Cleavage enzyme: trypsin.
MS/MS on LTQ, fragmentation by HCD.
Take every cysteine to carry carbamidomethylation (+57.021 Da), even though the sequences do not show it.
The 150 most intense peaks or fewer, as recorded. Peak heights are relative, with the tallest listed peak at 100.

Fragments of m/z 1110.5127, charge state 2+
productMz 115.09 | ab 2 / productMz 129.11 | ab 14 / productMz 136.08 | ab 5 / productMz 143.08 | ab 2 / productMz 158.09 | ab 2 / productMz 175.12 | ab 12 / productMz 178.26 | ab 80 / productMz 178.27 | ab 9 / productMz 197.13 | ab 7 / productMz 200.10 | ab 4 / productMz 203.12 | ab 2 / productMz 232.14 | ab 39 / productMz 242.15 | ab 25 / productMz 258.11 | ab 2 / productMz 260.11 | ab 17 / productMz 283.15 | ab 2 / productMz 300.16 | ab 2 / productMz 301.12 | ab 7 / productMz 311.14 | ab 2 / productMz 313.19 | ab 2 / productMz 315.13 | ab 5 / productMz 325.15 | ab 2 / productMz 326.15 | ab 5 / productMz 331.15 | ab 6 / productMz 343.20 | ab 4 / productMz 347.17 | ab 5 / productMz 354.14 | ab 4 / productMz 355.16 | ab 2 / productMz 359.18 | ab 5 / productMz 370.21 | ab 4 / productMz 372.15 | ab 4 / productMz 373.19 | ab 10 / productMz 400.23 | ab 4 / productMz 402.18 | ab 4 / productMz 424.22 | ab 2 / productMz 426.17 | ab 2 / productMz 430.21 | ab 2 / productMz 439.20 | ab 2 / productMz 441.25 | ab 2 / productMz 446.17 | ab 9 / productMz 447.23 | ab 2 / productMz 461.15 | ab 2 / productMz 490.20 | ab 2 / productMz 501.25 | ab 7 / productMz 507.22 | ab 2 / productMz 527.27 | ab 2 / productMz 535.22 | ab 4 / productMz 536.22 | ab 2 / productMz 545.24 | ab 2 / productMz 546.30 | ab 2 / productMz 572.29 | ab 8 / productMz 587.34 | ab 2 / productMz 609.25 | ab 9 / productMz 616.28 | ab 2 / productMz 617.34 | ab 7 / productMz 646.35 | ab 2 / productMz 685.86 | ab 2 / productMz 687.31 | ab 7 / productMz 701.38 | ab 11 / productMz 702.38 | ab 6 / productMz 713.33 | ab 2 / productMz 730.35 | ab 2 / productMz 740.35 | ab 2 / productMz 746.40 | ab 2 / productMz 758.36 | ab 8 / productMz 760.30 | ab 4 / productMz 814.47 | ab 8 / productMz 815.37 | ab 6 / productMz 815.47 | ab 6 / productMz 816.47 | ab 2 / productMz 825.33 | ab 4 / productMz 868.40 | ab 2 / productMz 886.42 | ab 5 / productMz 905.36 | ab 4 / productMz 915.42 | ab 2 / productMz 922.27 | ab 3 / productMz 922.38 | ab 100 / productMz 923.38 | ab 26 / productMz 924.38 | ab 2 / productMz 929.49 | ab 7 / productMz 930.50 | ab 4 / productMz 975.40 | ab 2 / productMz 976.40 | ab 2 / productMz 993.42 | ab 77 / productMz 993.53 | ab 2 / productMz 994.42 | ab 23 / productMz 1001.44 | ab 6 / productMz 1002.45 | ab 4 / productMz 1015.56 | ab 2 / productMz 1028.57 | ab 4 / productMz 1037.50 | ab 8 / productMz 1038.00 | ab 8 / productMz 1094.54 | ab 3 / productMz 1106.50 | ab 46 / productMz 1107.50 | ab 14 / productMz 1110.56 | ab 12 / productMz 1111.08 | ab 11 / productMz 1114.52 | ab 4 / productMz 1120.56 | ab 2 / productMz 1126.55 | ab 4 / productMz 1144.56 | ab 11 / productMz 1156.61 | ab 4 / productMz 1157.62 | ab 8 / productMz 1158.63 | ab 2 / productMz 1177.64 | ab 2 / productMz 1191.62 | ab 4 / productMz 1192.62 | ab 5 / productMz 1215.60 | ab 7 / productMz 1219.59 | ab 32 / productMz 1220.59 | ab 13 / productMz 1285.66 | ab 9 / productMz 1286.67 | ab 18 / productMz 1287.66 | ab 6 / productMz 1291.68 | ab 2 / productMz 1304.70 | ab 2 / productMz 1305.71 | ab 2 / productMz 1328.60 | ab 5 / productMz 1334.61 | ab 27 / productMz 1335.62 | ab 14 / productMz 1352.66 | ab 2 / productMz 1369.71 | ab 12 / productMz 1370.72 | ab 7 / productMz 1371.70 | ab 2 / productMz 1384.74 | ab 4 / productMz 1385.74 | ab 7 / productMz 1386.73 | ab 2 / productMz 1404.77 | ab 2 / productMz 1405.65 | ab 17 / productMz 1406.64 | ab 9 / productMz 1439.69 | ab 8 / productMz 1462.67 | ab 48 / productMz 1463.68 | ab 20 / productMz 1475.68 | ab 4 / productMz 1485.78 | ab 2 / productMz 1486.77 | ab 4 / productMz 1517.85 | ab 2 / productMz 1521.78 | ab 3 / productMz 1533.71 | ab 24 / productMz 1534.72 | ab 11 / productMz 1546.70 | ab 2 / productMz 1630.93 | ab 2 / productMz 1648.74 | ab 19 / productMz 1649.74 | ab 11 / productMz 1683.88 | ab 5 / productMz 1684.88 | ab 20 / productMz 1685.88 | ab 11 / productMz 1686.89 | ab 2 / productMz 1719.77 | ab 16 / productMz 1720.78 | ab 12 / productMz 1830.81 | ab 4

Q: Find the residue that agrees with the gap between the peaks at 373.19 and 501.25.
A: A difference of 128.06 is observed; it matches glutamine (Q), residue mass 128.06.

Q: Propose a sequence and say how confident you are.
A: AAVMQADAGADIIAPSEMMDGR (99%)

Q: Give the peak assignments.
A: a2 115.09; b2 143.08; y1-17 158.09; y1 175.12; y2 232.14; b3 242.15; int ADA 258.11; int MQ 260.11; int ADI 300.16; int QAD 315.13; int MQA 331.15; y3 347.17; int VMQ 359.18; b4 373.19; int AVMQ 430.21; int MQAD 446.17; b5 501.25; b6 572.29; y5 609.25; b7 687.31; b8-18 740.35; b8 758.36; b9 815.37; y7 825.33; b10-18 868.40; b10 886.42; y18-18^2 915.42; y8 922.38; y8 iso1 923.38; y8 iso2 924.38; y9-18 975.40; y9-17 976.40; y9 993.42; y9 iso1 994.42; b11 1001.44; b11 iso1 1002.45; y10 1106.50; y10 iso1 1107.50; b12 1114.52; y11 1219.59; y11 iso1 1220.59; y12 1334.61; y12 iso1 1335.62; y13 1405.65; y13 iso1 1406.64; y14 1462.67; y14 iso1 1463.68; y15 1533.71; y15 iso1 1534.72; y16 1648.74; y16 iso1 1649.74; y17 1719.77; y17 iso1 1720.78; y18-17 1830.81
Apparently also in the isolation window: AAGGDYPTTVENIDIGGPAMIR (2+), giving b3 200.10; b5 372.15; b6 535.22; y5 587.34; y7 701.38; y8 814.47; y9 929.49; y11 1156.61; y12 1285.66; y13 1384.74; y14 1485.78; y16 1683.88